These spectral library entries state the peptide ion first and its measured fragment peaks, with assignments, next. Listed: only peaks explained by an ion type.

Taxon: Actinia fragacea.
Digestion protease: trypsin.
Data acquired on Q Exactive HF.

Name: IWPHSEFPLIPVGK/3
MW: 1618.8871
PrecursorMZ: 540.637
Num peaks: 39
110.071 11 imm H
120.080 23 imm F
129.102 6 y_1-H2O
130.085 3 y_1-NH3
147.112 7 y_1
159.091 17 imm W
169.133 10 int(PV-CO)
183.148 7 int(PL-CO)
186.123 7 y_2-H2O
197.127 7 int(PV)
200.630 10 y_4++
204.133 41 y_2
211.143 17 int(PL)
225.097 4 int(HS)
235.118 34 int(PH)
254.149 10 int(PVG)
272.174 25 a_2
300.169 16 b_2
303.201 10 y_3
324.226 7 int(PLI)
362.240 10 y_7++
382.243 7 y_4-H2O
400.253 100 y_4
451.190 10 int(PHSE)
497.743 4 b_8++
501.204 3 int(HSEF)
513.338 14 y_5
598.260 17 int(PHSEF)
603.332 5 y_11-H2O++
612.341 5 y_11++
626.418 7 y_6
660.870 5 y_12++
723.473 15 y_7
869.426 5 a_7
870.542 5 y_8
897.418 13 b_7
999.579 4 y_9
1086.611 10 y_10
1107.552 8 b_9
Conf.: 0.99

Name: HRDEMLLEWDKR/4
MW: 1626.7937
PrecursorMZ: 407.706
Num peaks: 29
102.055 44 imm E
104.053 15 imm M
110.071 22 imm H
112.087 8 imm R-NH3
143.597 10 y_2-NH3++
159.091 89 imm W
175.119 47 y_1
199.180 54 int(LL-CO)
205.100 14 b_3++
227.175 31 int(LL)
269.621 32 b_4++
294.149 9 y_4-NH3++
302.663 16 y_4++
303.213 100 y_2
335.141 48 b_5++
358.179 8 y_5-H2O++
391.683 62 b_6++
403.202 19 parent-H2O++++
403.452 15 parent-NH3++++
418.239 55 y_3
448.228 37 b_7++
538.233 14 b_4
604.317 30 y_4
669.275 51 b_5
715.352 8 y_5-H2O
733.359 22 y_5
754.363 9 a_6
782.359 56 b_6
895.442 11 b_7
Conf.: 0.99